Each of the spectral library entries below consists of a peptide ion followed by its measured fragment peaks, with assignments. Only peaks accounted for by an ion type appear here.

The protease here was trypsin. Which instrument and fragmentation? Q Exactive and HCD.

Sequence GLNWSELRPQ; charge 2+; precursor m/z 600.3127
{84.045, 4%}(imm E-18) {86.097, 73%}(imm L/I) {87.056, 32%}(imm N) {101.071, 6%}(imm Q) {102.055, 7%}(imm E) {143.118, 47%}(a(2)) {147.076, 4%}(y(1)) {159.092, 18%}(imm W) {171.113, 31%}(b(2)) {228.134, 4%}(internal LN)
{244.129, 38%}(y(2)) {273.134, 25%}(internal NW-28) {285.155, 31%}(b(3)) {301.130, 12%}(internal NW) {400.230, 16%}(y(3)) {449.726, 4%}(y(7)-17^2) {486.268, 5%}(internal SELR) {513.314, 33%}(y(4)) {518.267, 4%}(b(9)-18^2) {541.240, 4%}(b(5)-17)
{591.307, 5%}(prec-18^2) {591.803, 12%}(prec-17^2) {642.358, 29%}(y(5)) {729.388, 100%}(y(6)) {915.464, 33%}(y(7)) {956.493, 11%}(b(8)) {1012.477, 6%}(y(8)-17) {1029.510, 13%}(y(8))
Match confidence: 0.99

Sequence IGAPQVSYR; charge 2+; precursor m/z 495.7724
{70.066, 42%}(imm P) {72.082, 18%}(imm V) {84.045, 8%}(imm Q-17) {86.097, 100%}(imm L/I) {101.072, 10%}(imm Q) {129.066, 7%}(internal GA) {136.075, 5%}(imm Y) {141.102, 3%}(internal AP-28) {143.117, 11%}(a(2)) {159.113, 84%}(internal VS-28)
{169.097, 5%}(internal AP) {171.113, 62%}(b(2)) {175.119, 18%}(y(1)) {187.107, 22%}(internal VS) {226.118, 22%}(internal PQ) {242.148, 12%}(b(3)) {325.185, 5%}(internal PQV) {338.182, 3%}(y(2)) {366.688, 7%}(y(6)-17^2) {375.200, 98%}(y(6)^2)
{410.716, 7%}(y(7)^2) {425.214, 15%}(y(3)) {524.281, 25%}(y(4)) {652.341, 17%}(y(5)) {749.395, 44%}(y(6)) {820.424, 8%}(y(7)) {877.452, 31%}(y(8))
Match confidence: 0.99